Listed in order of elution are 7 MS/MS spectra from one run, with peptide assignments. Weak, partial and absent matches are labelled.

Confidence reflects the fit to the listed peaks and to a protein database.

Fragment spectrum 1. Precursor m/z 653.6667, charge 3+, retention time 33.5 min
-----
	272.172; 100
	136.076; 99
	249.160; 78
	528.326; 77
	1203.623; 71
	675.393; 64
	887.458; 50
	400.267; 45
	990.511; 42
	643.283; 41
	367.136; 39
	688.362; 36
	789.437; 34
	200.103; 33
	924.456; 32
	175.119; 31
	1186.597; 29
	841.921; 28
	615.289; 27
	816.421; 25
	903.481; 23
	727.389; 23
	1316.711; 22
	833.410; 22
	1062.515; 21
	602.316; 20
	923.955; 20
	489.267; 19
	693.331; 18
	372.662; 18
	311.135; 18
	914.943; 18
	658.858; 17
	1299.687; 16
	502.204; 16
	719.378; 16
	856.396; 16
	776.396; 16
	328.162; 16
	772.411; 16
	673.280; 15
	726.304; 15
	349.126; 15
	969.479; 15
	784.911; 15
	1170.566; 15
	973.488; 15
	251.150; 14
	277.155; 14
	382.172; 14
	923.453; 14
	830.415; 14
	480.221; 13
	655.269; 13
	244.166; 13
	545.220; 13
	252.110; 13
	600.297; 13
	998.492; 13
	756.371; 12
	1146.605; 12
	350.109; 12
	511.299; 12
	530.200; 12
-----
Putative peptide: LYDNHLGK(fo)SNNFQKPR (confidence 0.90)
Annotation:
imm(Y) 136.076
y1 175.119
a2 249.160
int. HL 251.150
int. NH 252.110
y2 272.172
b2 277.155
int. DNH 367.136
y3 400.267
int. DNHL 480.221
y4-17 511.299
y4 528.326
int. YDNH 530.200
y10^2 602.316
a5 615.289
b5 643.283
y11^2 658.858
y5 675.393
y12^2 727.389
b6 756.371
y6-17 772.411
y6 789.437
y14-17^2 833.410
y14^2 841.921
y7 903.481
y15-17^2 914.943
y15^2 923.453
y15^2 iso1 923.955
y15^2 iso2 924.456
b8 969.479
y8-17 973.488
y8 990.511
y9 1146.605
y10-17 1186.597
y10 1203.623
y11-17 1299.687
y11 1316.711

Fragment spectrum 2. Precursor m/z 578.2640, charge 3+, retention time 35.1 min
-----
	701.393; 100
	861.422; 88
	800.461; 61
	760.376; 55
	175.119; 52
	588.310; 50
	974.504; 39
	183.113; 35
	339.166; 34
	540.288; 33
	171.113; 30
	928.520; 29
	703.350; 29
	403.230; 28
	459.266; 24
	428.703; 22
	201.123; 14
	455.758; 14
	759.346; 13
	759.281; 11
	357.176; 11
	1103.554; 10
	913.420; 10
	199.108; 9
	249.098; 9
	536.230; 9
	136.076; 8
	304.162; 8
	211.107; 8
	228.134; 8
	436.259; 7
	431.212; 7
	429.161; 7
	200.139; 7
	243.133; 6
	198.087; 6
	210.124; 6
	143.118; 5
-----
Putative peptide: PTDDGGSEITGYHVER (confidence 0.99)
Annotation:
imm(Y) 136.076
a2 171.113
y1 175.119
b2 199.108
int. EI 243.133
y2 304.162
y3 403.230
b4 429.161
y7^2 431.212
y4 540.288
y5 703.350
b8 759.281
y6 760.376
y7 861.422
y8 974.504
y9 1103.554

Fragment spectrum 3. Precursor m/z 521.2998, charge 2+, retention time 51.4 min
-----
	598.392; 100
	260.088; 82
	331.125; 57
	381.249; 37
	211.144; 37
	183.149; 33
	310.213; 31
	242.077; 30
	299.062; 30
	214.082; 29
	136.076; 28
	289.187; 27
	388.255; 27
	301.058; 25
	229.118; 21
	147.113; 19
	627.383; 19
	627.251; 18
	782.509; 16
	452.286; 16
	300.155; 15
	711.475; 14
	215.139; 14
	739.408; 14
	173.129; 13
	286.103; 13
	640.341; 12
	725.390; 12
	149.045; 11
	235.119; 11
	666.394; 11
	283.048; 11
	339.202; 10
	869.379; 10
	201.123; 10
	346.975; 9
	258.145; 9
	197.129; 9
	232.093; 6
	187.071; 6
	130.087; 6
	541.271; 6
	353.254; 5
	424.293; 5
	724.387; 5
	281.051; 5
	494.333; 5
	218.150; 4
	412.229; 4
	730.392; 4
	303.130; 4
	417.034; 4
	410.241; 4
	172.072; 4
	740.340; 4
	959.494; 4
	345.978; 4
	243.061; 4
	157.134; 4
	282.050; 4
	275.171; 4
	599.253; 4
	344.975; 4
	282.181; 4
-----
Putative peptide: (cam)-SDAIPIVAAK (confidence 0.70)
Annotation:
y1-17 130.087
y1 147.113
int. IP-28 183.149
int. DA 187.071
y2-17 201.123
int. IP 211.144
y2 218.150
a2 232.093
b2-18 242.077
b2 260.088
int. AIP 282.181
y3 289.187
int. DAI 300.155
a3 303.130
int. PIV 310.213
b3 331.125
int. PIVA 381.249
y4 388.255
int. PIVAA 452.286
y6 598.392
y7 711.475
y8 782.509

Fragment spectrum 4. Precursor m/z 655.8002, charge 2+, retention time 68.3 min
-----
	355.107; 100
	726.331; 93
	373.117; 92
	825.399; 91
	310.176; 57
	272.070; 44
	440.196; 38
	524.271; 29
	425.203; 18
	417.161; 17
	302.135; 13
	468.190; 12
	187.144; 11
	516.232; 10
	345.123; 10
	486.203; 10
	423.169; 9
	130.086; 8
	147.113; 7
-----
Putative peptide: C(cam)Q(-nh3)TLVSDVDYK (confidence 0.75)
Annotation:
y1-17 130.086
y1 147.113
b2 272.070
int. VSD 302.135
y2 310.176
a3 345.123
b3-18 355.107
b3 373.117
int. SDVD 417.161
y3 425.203
b4-18 468.190
b4 486.203
y4 524.271
y6 726.331
y7 825.399

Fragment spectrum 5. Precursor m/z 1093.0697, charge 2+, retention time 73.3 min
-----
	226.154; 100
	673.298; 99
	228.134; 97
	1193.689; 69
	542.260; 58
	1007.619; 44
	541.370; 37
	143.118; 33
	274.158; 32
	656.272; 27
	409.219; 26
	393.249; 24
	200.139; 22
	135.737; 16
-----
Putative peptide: (cam)-VAAENMYGVGEPVQAAPIIAK (confidence 0.40)
Annotation:
a2 200.139
b2 228.134
y5 541.370
b5 542.260
b6-17 656.272
b6 673.298
y10 1007.619
y12 1193.689

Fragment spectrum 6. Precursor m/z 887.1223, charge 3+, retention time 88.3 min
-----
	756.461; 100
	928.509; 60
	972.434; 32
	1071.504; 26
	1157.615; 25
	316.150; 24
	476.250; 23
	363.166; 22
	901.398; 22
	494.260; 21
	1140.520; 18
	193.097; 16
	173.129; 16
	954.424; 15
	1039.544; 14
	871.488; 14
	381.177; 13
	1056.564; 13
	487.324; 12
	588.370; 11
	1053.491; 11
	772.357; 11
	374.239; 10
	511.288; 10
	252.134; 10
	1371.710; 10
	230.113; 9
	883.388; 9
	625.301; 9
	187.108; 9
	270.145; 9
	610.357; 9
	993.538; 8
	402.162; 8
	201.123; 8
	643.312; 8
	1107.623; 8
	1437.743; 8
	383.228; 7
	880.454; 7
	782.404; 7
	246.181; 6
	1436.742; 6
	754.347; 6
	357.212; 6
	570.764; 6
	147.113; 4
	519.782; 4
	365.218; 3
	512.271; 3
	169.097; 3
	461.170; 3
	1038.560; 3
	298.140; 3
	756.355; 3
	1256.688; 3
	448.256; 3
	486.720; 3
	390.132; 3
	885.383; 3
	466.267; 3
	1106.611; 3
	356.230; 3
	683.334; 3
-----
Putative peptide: EPATIM(ox)EEAVSIDVTQGDPATLQVK with an M+1 precursor (confidence 0.90)
Annotation:
y1 147.113
int. PA 169.097
int. SI-28 173.129
int. VS 187.108
int. SI 201.123
int. TQ 230.113
y2 246.181
a3 270.145
b3 298.140
int. SID 316.150
y3-18 356.230
y3-17 357.212
y3 374.239
b4-18 381.177
int. PATI 383.228
int. TQGD 402.162
y4 487.324
b5-18 494.260
int. PATLQ 511.288
b5 512.271
y10-18^2 519.782
y5 588.370
int. PATLQV 610.357
y7 756.461
y8 871.488
y9 928.509
y10-18 1038.560
y10-17 1039.544
y10 1056.564
y11 1157.615
y12 1256.688
y13 1371.710

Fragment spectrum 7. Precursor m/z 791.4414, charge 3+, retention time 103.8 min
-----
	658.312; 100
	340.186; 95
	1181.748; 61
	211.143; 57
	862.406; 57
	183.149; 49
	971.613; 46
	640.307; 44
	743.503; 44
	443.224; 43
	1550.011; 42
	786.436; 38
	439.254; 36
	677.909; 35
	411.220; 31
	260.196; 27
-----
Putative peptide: (cam)-VSAQNTFGISEPLEVASIVIIK (confidence 0.40)
Annotation:
int. PL-28 183.149
int. PL 211.143
y2 260.196
int. EPL 340.186
int. PLEV 439.254
b4 443.224
b6-18 640.307
b6 658.312
y7 743.503
b8 862.406
y9 971.613
y11 1181.748

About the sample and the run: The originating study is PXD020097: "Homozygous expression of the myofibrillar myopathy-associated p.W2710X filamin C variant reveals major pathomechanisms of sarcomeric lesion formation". Sample from Mus musculus. Sample details: material: soleus muscle fiber sarcoplasm, laser-microdissected; extract: tryptic digest. Digested with trypsin. What were the spectra measured on? Q Exactive.